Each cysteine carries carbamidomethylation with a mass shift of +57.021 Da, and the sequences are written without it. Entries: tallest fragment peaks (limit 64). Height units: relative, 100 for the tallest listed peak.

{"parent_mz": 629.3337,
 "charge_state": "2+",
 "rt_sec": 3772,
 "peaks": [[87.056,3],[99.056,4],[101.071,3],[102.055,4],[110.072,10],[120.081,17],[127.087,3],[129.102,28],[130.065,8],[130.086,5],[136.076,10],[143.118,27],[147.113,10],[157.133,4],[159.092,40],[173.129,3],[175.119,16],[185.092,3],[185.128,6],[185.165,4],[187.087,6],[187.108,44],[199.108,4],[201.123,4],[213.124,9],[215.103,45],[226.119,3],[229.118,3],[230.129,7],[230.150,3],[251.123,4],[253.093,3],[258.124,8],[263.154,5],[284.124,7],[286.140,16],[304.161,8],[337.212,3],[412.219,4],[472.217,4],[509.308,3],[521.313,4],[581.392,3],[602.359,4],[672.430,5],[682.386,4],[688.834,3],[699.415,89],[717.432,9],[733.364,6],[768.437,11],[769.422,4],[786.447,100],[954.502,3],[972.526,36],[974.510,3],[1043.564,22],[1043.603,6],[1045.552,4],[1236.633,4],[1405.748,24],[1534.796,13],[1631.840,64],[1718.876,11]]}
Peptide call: DVAWSPSNLIR
Confidence in the match: confident
Elemental formula: C56H88N16O17; Theoretical neutral mass: 1256.6513 Da; Precursor mass error: +1.2 ppm; From protein: Protein transport protein SEC13 (SEC13, Q5AEF2); Residues: 211-221; Protein's organism: Candida albicans; Precursor neutral mass: 1256.653 Da
Assigned peaks: 87.056 is imm. N, 159.092 is imm. W, 175.119 is y1, 185.092 is int. SP, 187.108 is a2, 215.103 is b2, 230.129 is int. AW-CO, 258.124 is int. AW, 286.140 is b3, 412.219 is int. PSNL, 472.217 is b4, 602.359 is y5, 682.386 is y6-NH3, 699.415 is y6, 768.437 is y7-H2O, 769.422 is y7-NH3, 786.447 is y7, 972.526 is y8, 1043.564 is y9

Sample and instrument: Sample organism: Candida albicans. The sample: strain: T0; genotype: wild type; material: cells; medium: YPD; time: exponential phase (OD 1.0-1.5). The digestion used trypsin. Data acquired on Q Exactive.